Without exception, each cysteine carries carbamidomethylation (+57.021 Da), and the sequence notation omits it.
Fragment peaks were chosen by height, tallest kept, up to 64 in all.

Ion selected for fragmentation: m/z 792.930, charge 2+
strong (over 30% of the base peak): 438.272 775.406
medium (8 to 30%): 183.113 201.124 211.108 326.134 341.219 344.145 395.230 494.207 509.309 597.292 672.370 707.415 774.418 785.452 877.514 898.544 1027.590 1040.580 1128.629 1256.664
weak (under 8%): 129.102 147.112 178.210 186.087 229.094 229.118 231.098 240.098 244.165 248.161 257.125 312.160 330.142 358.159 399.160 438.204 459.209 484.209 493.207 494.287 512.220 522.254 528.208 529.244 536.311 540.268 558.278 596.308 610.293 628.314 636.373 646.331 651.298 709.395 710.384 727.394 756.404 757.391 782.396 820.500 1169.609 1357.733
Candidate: EVDLTEILYAPPPK (0.99)
Mods: none
Theoretical neutral mass: 1583.8447 Da
Matched intensity: 46%
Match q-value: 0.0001
Species: Trichoplusia ni
Identified fragments:
| m/z | ion |
|---|---|
| 147.112 | y1 |
| 244.165 | y2 |
| 341.219 | y3 |
| 438.272 | y4 |
| 509.309 | y5 |
| 672.370 | y6 |
| 785.452 | y7 |
| 898.544 | y8 |
| 1027.590 | y9 |
| 1128.629 | y10 |
| 229.118 | b2 |
| 344.145 | b3 |
| 558.278 | b5 |
| 129.102 | y1-H2O |
| 211.108 | b2-H2O |
| 326.134 | b3-H2O |
| 540.268 | b5-H2O |
| 782.396 | b7-H2O |
| 201.124 | a2 |
| 231.098 | internal TE |
| 459.209 | internal DLTE |

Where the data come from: Species listed for the study: Spodoptera frugiperda and Trichoplusia ni. Experimental condition: strain: High Five; material: cells; extract: tryptic peptides, high pH reversed-phase prefractionated; method: MaxQuant Andromeda peak list, HCD FTMS. Proteins were digested with trypsin. Note that fragments of known charge are reported as if singly charged.